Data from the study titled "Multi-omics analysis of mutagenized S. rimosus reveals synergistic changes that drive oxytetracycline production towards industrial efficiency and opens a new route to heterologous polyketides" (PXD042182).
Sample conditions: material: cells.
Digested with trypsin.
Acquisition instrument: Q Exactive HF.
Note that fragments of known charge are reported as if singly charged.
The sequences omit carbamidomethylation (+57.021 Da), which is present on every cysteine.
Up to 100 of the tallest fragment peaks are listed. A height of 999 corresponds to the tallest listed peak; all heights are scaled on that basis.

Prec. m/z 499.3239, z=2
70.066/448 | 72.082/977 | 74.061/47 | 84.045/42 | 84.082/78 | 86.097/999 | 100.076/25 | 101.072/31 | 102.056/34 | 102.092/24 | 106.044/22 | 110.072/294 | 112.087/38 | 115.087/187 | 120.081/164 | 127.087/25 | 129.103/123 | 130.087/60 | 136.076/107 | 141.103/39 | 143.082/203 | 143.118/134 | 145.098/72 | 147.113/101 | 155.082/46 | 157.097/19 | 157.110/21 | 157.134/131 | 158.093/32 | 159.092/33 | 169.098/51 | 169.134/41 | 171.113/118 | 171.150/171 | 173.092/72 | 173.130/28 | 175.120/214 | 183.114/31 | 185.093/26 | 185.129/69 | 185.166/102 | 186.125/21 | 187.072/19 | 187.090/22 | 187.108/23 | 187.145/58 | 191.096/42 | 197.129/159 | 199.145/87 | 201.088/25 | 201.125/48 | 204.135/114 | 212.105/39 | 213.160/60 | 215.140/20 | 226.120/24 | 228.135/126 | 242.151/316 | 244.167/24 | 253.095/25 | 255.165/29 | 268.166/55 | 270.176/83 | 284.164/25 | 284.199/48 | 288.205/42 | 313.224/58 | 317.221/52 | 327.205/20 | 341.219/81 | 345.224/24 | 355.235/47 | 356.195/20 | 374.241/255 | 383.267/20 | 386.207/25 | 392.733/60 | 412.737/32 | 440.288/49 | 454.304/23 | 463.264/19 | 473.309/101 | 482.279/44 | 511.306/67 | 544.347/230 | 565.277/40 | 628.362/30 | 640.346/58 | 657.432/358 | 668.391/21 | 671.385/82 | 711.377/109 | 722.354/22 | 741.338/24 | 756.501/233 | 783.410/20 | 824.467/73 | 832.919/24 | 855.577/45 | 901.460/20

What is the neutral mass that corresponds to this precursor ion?
996.633 Da, calculated as (m/z − 1.00728) × 2.

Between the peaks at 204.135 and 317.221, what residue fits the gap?
Subtraction gives 113.086, which matches the residue mass of leucine or isoleucine (L/I) (113.084).

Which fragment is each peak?
immonium V (72.082), immonium K-17 (84.082), immonium L/I (86.097), a2 (115.087), y1-18 (129.103), y1-17 (130.087), b2 (143.082), int AV-28 (143.118), y1 (147.113), int VG (157.097), int LA-28 (157.134), int AV (171.113), int VV-28 (171.150), int LA (185.129), int VL-28 (185.166), y2-18 (186.125), y2-17 (187.108), int VV (199.145), y2 (204.135), int VL (213.160), int AVG (228.135), b3 (242.151), int VLA (284.199), a4 (313.224), y3 (317.221), int VGLG (327.205), b4 (341.219), y4 (374.241), int AVVL (383.267), b5 (454.304), y5 (473.309), y6 (544.347), y7 (657.432), y8 (756.501), y9 (855.577)

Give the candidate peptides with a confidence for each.
  AAVVLAVGLGK: high

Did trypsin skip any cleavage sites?
There are none.

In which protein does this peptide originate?
Probable cytosol aminopeptidase (pepA, A0ABY3Z7W7), residues 74 to 84.